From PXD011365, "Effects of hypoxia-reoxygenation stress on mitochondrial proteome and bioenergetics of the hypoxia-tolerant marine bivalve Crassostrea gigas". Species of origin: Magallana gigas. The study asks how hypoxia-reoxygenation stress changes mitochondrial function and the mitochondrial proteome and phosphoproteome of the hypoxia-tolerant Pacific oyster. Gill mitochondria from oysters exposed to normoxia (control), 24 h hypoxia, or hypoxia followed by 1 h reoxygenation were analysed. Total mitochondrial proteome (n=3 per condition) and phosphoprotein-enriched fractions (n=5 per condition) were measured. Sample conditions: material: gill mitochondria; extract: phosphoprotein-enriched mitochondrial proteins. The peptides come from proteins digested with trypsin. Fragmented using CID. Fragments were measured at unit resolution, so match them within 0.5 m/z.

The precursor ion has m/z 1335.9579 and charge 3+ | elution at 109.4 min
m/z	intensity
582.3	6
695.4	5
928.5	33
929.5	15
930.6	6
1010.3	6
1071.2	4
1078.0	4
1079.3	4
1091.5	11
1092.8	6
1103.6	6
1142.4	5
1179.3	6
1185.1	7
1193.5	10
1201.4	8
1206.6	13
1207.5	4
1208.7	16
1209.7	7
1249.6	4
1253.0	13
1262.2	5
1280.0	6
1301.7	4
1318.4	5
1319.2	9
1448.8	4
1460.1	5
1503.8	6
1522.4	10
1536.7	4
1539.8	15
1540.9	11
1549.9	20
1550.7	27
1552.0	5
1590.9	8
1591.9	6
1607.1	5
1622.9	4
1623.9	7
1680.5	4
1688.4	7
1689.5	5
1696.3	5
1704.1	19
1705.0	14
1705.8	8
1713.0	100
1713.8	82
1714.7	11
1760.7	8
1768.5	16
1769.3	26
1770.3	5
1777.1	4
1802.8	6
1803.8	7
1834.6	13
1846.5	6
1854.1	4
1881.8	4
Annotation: 1713.0 [y31++]; 928.5 [y9]; 1549.9 [y28++]; 1704.1 [y31-H2O++ or y31-NH3++]; 1208.7 [y22++]; 1539.8 [b28++]; 929.5 [y9 isotope]; 1206.6 [y11]; 1091.5 [y10]; 1590.9 [b15]; 1688.4 [b31++]; 1803.8 [b17 isotope]; 582.3 [b6]; 1503.8 [b14]; 1591.9 [b15 isotope]; 1802.8 [b17]; 1207.5 [y11 isotope]; 1448.8 [y13]
First choice: LGGIIQPNDGNC(+71.04)HLSPDGMYTESSNQDYPSISQVAVK [35%]; other [65%]